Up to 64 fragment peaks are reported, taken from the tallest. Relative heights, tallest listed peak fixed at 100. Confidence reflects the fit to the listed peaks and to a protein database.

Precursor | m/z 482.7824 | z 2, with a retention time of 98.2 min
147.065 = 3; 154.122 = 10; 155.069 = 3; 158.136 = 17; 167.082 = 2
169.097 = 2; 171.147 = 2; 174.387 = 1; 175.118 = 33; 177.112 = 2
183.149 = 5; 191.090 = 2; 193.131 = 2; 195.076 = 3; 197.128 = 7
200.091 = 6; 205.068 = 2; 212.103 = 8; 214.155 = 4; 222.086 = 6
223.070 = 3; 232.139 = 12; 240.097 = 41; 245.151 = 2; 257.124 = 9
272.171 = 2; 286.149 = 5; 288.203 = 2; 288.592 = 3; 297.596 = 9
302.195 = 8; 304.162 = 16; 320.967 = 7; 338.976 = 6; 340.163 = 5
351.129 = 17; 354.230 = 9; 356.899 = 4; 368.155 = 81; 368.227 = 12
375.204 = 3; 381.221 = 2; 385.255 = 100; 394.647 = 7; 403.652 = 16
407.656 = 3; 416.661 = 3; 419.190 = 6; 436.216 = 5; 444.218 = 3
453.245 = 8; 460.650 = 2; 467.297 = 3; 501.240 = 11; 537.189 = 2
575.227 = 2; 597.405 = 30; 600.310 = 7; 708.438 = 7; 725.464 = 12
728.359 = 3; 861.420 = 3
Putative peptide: (pyro)-QQQIVPIR - confident, 99%
Modifications: cyclisation to pyroglutamate on the N-terminus
Elemental formula: C43H73N13O12
Monoisotopic mass: 963.5502 Da
Intensity explained: 62%
Cleavages seen: 5 of 7
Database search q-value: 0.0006
Species: Chlamydomonas reinhardtii
Precursor neutral mass: 963.550 Da
Order not shown by the fragments: Q1-Q2, I4-V5
Peak annotations:
147.065 = 3 (unknown); 154.122 = 10 (unknown); 155.069 = 3 (unknown); 158.136 = 17 (unknown); 167.082 = 2 (unknown)
169.097 = 2 (unknown); 171.147 = 2 (unknown); 174.387 = 1 (unknown); 175.118 = 33 (y1); 177.112 = 2 (unknown)
183.149 = 5 (unknown); 191.090 = 2 (unknown); 193.131 = 2 (unknown); 195.076 = 3 (unknown); 197.128 = 7 (internal VP)
200.091 = 6 (unknown); 205.068 = 2 (unknown); 212.103 = 8 (a2); 214.155 = 4 (unknown); 222.086 = 6 (b2-H2O)
223.070 = 3 (b2-NH3); 232.139 = 12 (unknown); 240.097 = 41 (b2); 245.151 = 2 (unknown); 257.124 = 9 (internal QQ)
272.171 = 2 (unknown); 286.149 = 5 (unknown); 288.203 = 2 (y2); 288.592 = 3 (unknown); 297.596 = 9 (unknown)
302.195 = 8 (unknown); 304.162 = 16 (unknown); 320.967 = 7 (unknown); 338.976 = 6 (unknown); 340.163 = 5 (a3)
351.129 = 17 (b3-NH3); 354.230 = 9 (unknown); 356.899 = 4 (unknown); 368.155 = 81 (b3); 368.227 = 12 (y3-NH3)
375.204 = 3 (unknown); 381.221 = 2 (unknown); 385.255 = 100 (y3); 394.647 = 7 (unknown); 403.652 = 16 (unknown)
407.656 = 3 (unknown); 416.661 = 3 (unknown); 419.190 = 6 (unknown); 436.216 = 5 (unknown); 444.218 = 3 (unknown)
453.245 = 8 (unknown); 460.650 = 2 (unknown); 467.297 = 3 (y4-NH3); 501.240 = 11 (unknown); 537.189 = 2 (unknown)
575.227 = 2 (unknown); 597.405 = 30 (y5); 600.310 = 7 (unknown); 708.438 = 7 (y6-NH3); 725.464 = 12 (y6)
728.359 = 3 (unknown); 861.420 = 3 (unknown)

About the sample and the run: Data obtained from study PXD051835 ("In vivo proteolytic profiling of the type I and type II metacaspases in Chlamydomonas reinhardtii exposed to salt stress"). The biological source of the sample is Chlamydomonas reinhardtii. For digestion, trypsin was used. The measurements were made on Q Exactive HF.